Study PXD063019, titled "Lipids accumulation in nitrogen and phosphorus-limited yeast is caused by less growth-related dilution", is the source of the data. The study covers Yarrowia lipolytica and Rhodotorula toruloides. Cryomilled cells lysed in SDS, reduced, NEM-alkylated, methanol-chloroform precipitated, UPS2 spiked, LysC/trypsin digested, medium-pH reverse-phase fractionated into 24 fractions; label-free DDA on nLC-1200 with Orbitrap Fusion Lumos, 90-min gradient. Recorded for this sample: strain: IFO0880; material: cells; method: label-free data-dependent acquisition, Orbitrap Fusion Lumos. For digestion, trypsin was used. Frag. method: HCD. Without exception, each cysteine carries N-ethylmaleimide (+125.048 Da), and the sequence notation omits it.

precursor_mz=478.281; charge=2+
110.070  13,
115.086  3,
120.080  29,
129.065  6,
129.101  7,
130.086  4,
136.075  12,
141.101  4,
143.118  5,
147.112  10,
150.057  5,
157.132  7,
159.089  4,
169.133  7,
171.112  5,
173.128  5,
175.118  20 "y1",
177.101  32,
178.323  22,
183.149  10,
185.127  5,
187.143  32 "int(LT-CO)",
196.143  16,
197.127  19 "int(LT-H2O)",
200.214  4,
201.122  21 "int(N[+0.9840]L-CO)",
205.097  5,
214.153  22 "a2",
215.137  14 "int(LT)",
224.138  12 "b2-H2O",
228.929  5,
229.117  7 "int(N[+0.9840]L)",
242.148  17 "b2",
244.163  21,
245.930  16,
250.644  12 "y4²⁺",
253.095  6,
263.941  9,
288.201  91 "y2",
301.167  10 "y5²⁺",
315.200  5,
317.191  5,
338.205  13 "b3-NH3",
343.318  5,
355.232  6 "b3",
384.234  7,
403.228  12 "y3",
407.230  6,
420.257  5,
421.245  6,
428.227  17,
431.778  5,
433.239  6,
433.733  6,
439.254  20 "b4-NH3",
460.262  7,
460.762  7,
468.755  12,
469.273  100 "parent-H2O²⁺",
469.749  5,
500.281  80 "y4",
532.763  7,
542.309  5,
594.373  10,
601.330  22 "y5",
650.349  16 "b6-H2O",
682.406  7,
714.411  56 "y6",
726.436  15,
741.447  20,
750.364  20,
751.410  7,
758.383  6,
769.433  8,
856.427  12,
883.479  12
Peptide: QLLTPN[+0.9840]LR
Estimated confidence: confident
Modified residues: deamidation on N6
Theoretical neutral mass: 954.5498 Da
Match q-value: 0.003
Protein match: 60S ribosomal protein L20 (FGENESH: predicted gene_13.173, A0A061BNJ5)
Protein positions: 142-149
Protein's organism: Rhodotorula toruloides
Precursor neutral mass: 954.547 Da
Stretches of unproven order: Q1-L2